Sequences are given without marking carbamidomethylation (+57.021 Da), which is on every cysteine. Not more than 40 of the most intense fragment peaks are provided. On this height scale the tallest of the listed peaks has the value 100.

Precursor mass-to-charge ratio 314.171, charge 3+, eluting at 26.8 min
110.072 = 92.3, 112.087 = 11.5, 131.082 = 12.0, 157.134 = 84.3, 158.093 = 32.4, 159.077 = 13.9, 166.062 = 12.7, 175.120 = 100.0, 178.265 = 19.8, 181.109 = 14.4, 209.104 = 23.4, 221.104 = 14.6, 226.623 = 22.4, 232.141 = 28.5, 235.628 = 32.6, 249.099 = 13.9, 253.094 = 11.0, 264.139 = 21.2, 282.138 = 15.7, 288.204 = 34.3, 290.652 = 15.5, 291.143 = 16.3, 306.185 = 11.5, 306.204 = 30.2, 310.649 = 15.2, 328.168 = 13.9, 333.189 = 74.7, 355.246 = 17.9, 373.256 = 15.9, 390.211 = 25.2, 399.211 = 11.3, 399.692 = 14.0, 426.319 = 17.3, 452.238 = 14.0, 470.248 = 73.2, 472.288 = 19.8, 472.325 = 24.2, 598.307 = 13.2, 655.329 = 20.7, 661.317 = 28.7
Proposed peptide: ALTGQHTGR, near certain
Modified residues: none
Molecular formula: C38H65N15O13
Calculated monoisotopic mass: 939.4886 Da
Protein's organism: Rhizobium etli
Observed mass: 939.491 Da
Residues whose order the peaks leave open: A1-T3
Peak annotations:
ion	m/z
imm H	110.072
imm R-NH3	112.087
int(TG-CO)	131.082
a2	157.134
y1-NH3	158.093
int(TG)	159.077
y1	175.120
y4-H2O(2+)	226.623
y2	232.141
y4(2+)	235.628
y5-H2O(2+)	290.652
y5-NH3(2+)	291.143
y6(2+)	328.168
y3	333.189
y4-H2O	452.238
y4	470.248
y5	598.307
y6	655.329

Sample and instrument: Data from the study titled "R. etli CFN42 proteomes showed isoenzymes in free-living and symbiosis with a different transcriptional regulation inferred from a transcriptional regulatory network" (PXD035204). Sample source (organism): Rhizobium etli CFN 42. Recorded for this sample: strain: CFN42; material: free-living cells; setting: free-living culture; time: 6 h growth; medium: minimal medium with ammonium chloride and succinate. The proteins were cleaved with trypsin. How were the spectra acquired? On LTQ, using HCD.